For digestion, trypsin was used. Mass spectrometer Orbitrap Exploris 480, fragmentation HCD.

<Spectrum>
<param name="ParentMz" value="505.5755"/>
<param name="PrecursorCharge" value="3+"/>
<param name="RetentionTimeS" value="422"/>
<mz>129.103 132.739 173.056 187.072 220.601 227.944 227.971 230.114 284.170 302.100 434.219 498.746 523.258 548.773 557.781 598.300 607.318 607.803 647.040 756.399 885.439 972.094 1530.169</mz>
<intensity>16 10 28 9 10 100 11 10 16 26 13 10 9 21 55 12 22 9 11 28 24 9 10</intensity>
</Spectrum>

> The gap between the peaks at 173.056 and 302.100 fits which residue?
With a residue mass of 129.043, glutamate (E) matches the gap of 129.044.

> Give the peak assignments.
y(2) at 284.170 | y(6) at 756.399 | y(7) at 885.439 | y(9)++ at 557.781 | y(10)++ at 607.318 | b(2) at 173.056 | b(3) at 302.100 | y(1)-H2O at 129.103 | y(4)-H2O at 523.258 | y(7)-H2O++ at 434.219 | y(8)-NH3++ at 498.746 | y(9)-H2O++ at 548.773 | y(10)-H2O++ at 598.300 | internal-GE at 187.072 | internal-TQ at 230.114

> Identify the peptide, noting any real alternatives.
- DGEVTQESKQEHK [99%]

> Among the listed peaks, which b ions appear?
b2 and b3.

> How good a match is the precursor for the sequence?
Using the theoretical m/z of 505.5742, one obtains an error of +2.5 ppm.